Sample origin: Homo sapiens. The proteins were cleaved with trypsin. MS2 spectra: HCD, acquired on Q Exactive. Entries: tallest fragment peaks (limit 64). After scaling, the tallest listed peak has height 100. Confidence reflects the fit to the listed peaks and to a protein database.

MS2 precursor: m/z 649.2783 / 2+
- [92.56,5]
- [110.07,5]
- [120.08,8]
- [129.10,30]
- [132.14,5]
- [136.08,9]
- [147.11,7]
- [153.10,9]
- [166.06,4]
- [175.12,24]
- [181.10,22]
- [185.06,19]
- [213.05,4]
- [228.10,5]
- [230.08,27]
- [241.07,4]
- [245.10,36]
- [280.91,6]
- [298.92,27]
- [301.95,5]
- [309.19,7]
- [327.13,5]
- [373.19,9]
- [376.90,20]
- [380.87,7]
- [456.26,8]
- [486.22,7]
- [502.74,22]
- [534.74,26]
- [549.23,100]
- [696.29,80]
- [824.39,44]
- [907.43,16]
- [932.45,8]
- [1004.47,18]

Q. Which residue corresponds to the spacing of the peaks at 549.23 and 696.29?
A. With a residue mass of 147.07, phenylalanine (F) matches the gap of 147.06.

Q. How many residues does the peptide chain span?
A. 10 residues.

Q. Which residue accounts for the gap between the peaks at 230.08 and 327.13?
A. The peaks are 97.05 apart, matching proline (P) with residue mass 97.05.

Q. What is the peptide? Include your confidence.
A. {"DNPM[Oxidation]KFPC[Methylthio]QR": "very high, 99%"}

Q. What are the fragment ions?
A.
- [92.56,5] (?)
- [110.07,5] (?)
- [120.08,8] (Imm-F)
- [129.10,30] (?)
- [132.14,5] (?)
- [136.08,9] (?)
- [147.11,7] (?)
- [153.10,9] (?)
- [166.06,4] (?)
- [175.12,24] (y1+)
- [181.10,22] (?)
- [185.06,19] (?)
- [213.05,4] (b2-NH3+)
- [228.10,5] (?)
- [230.08,27] (b2+)
- [241.07,4] (?)
- [245.10,36] (internal PM[Oxidation])
- [280.91,6] (?)
- [298.92,27] (?)
- [301.95,5] (?)
- [309.19,7] (?)
- [327.13,5] (b3+)
- [373.19,9] (internal PM[Oxidation]K)
- [376.90,20] (?)
- [380.87,7] (?)
- [456.26,8] (?)
- [486.22,7] (y7++)
- [502.74,22] (y8-CH4SO++)
- [534.74,26] (y8++)
- [549.23,100] (y4+)
- [696.29,80] (y5+)
- [824.39,44] (y6+)
- [907.43,16] (y7-CH4SO+)
- [932.45,8] (?)
- [1004.47,18] (?)

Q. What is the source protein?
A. Complement C3 (C3, Q2UVX4, Bos taurus), residues 698 to 707.